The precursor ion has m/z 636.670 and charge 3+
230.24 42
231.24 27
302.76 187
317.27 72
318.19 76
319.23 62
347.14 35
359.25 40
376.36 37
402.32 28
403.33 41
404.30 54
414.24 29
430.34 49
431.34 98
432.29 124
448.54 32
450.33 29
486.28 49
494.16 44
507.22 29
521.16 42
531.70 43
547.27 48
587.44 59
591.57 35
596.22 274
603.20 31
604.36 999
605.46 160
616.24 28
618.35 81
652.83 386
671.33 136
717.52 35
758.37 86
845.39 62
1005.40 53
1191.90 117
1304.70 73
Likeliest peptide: [TMT6plex]-AAADLSSC[Carbamidomethyl]GEIPMK[TMT6plex] 99%
Formula: C75[13C]8H140N18[15N]2O26S2; Monoisotopic mass: 1906.9898 Da; Backbone bonds with an ion: 9 of 13; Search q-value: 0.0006; From protein: Vesicle-fusing ATPase (PAPYR_9961, A0ABQ8U9R8); Measured neutral mass: 1906.988 Da
Marked peaks: 376.36 [y1], 507.22 [y2], 604.36 [y3], 302.76 [y3++], 717.52 [y4], 671.33 [b5], 758.37 [b6], 845.39 [b7], 1005.40 [b8], 531.70 [b9++], 596.22 [b10++], 1304.70 [b11], 652.83 [b11++], 414.24 [b7-H2O++], 494.16 [b8-H2O++], 605.46 [y3 isotope]

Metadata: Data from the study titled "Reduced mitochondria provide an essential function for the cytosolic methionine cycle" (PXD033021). Sample from Paratrimastix pyriformis. Conditions of this sample: material: cells; tmt channels: differential centrifugation subcellular fractions (LOPIT). The proteins were cleaved with trypsin. Mass spectrometer: Orbitrap Fusion. Fragmentation method: CID. Fragment masses are of low resolution, good to about 0.5 m/z.